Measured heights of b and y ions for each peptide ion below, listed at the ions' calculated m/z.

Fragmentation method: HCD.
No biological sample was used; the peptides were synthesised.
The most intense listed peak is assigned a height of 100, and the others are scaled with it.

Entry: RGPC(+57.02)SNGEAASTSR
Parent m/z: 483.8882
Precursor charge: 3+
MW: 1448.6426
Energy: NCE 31
363.20;14 y3
365.16;20 b7++
450.23;100 y4
471.21;34 b4
521.27;88 y5
592.30;85 y6
672.29;15 b6
729.31;42 b7
778.37;14 y8
858.35;35 b8

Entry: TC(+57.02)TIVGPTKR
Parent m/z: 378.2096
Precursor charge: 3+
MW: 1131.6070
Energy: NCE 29
175.12;15 y1
251.16;25 y4++
262.09;31 b2
279.67;38 y5++
303.21;5 y2
329.21;53 y6++
363.13;10 b3
385.75;16 y7++
404.26;15 y3
436.27;47 y8++
476.22;6 b4
501.31;29 y4
516.29;32 y9++
558.34;98 y5
657.40;100 y6
770.49;12 y7

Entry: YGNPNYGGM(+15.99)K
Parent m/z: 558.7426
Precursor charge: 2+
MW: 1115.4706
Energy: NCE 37
147.11;13 y1
221.09;100 b2
294.15;11 y2
335.14;34 b3
351.17;21 y3
391.68;48 y7++
408.19;55 y4
432.19;21 b4
448.70;1 y8++
546.23;3 b5
571.25;47 y5
685.30;30 y6
766.32;1 b7
782.35;92 y7
896.39;6 y8
953.41;15 y9

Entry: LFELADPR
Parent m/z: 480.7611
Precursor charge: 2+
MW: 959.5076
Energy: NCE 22
229.62;1 y4++
261.16;43 b2
272.17;100 y2
350.68;1 y6++
387.20;5 y3
390.20;25 b3
424.22;6 y7++
458.24;16 y4
503.29;6 b4
571.32;24 y5
574.32;3 b5
689.35;12 b6
700.36;71 y6
847.43;9 y7

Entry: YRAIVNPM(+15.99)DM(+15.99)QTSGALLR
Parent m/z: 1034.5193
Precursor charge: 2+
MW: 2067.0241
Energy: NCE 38
175.12;100 y1
288.20;14 y2
320.17;46 b2
391.21;14 b3
472.32;11 y4
529.35;26 y5
603.36;22 b5
616.38;33 y6
717.40;68 b6
845.48;23 y8
961.49;19 b8

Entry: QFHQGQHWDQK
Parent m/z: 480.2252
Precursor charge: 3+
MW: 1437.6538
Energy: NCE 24
147.11;14 y1
275.17;88 y2
276.13;9 b2
299.64;1 b5++
357.17;15 y5++
390.20;11 y3
413.19;10 b3
432.20;6 b7++
449.71;19 y7++
513.74;21 y8++
525.24;7 b8++
576.28;32 y4
582.27;85 y9++
582.75;100 b9++
598.27;6 b5
646.78;14 b10++
655.80;18 y10++
713.34;15 y5
726.33;3 b6
863.39;2 b7
898.42;6 y7

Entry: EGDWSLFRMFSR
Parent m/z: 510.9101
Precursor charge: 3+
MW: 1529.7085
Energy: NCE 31
175.12;3 y1
187.07;1 b2
262.15;1 y2
348.68;7 y5++
409.22;2 y3
422.22;19 y6++
478.76;29 y7++
522.28;100 y8++
540.26;4 y4
615.32;26 y9++
672.83;9 y10++
701.34;10 y11++

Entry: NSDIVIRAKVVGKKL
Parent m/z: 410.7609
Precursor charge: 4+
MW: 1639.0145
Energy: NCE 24
132.10;43 y1
202.08;14 b2
260.20;8 y2
272.69;4 y5++
322.23;8 y6++
333.57;4 y9+++
371.26;19 y10+++
404.28;91 y11+++
418.25;4 b12+++
441.98;86 y12+++
445.31;13 y4
480.32;71 y13+++
499.85;6 y9++
509.33;100 y14+++
544.38;13 y5
556.39;18 y10++
598.36;6 b11++
605.92;45 y11++
643.45;8 y6
662.46;11 y12++

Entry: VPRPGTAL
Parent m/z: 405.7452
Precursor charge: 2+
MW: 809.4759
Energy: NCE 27
132.10;40 y1
197.13;3 b2
203.14;17 y2
304.68;4 b6++
340.20;12 b7++
353.23;8 b3
356.21;66 y7++
458.26;14 y5
507.30;4 b5
608.35;29 b6
614.36;14 y6
679.39;63 b7
711.41;100 y7

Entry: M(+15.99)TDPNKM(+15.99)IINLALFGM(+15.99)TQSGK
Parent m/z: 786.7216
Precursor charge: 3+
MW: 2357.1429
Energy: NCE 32
147.11;37 y1
249.09;31 b2
291.17;20 y3
364.12;24 b3
425.68;17 b7++
482.22;38 b8++
520.27;21 y5
538.76;24 b9++
595.78;61 b10++
652.32;93 b11++
687.84;19 b12++
703.31;37 b6
724.33;100 y7
850.34;46 b7
871.40;100 y8
963.43;75 b8
984.48;79 y9
1055.52;59 y10
1055.54;59 y19++
1076.51;22 b9
1190.55;30 b10
1282.65;22 y12